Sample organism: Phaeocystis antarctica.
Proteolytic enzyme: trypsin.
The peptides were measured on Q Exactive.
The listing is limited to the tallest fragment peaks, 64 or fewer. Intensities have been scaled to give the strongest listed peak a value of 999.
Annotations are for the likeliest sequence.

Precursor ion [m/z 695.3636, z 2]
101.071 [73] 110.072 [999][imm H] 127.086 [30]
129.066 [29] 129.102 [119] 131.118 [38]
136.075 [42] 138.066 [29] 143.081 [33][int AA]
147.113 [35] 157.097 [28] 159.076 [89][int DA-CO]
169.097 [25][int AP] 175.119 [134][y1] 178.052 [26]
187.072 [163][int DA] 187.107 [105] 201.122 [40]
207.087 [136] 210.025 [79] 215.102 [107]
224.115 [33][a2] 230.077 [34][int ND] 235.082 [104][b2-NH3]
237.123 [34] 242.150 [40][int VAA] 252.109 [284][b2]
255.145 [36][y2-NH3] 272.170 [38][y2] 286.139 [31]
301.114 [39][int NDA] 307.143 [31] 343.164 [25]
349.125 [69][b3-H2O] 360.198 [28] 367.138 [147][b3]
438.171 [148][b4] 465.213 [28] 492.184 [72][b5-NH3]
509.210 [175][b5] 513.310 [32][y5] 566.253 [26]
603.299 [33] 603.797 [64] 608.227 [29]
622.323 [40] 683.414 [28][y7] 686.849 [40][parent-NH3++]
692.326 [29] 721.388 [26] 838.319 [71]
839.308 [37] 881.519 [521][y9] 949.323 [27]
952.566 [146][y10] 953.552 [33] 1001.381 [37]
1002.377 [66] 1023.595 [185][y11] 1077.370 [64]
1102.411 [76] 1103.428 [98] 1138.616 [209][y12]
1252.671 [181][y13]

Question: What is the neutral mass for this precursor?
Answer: (m/z − 1.00728) × 2 = 1388.713 Da.

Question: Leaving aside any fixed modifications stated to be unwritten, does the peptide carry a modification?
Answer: No.

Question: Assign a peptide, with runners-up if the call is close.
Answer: HNDAAPTAVVAAPR (confidence 0.99)

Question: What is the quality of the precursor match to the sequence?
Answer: We calculate m/z 695.3653, so the error is -2.5 ppm.